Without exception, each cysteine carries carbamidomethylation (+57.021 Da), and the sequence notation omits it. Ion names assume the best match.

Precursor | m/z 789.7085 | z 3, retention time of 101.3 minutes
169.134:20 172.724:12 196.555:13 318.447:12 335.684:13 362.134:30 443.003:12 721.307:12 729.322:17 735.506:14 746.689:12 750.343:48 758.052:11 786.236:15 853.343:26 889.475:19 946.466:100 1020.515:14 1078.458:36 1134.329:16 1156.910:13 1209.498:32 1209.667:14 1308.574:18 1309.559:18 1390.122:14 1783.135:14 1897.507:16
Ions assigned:
| m/z | ion |
|---|---|
| 750.343 | y7 |
| 946.466 | y9 |
| 746.689 | y21+++ |
| 853.343 | b7 |
| 1078.458 | b10 |
| 1209.498 | b11 |
| 1308.574 | b12 |
Suggested sequence: EWVDAHDPGAMVIPVSGCVEAK - 90%
Modified residues: only the fixed ones
Molecular formula: C103H159N27O33S2
Calculated mass: 2366.1035 Da
Precursor error: +0.1 ppm
Intensity explained: 46%
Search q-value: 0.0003
Source protein: Obg-like ATPase 1 (LOC115597645, A0A671YQK5)
Protein positions: 248-269
Taxon: Sparus aurata
Order taken from the database: W2-D7, P8-A10, P14-V15, S16-K22

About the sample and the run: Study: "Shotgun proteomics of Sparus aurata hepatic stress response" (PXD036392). This sample is of Sparus aurata origin. Peptides were produced with trypsin as the protease. Spectra were acquired on Q Exactive.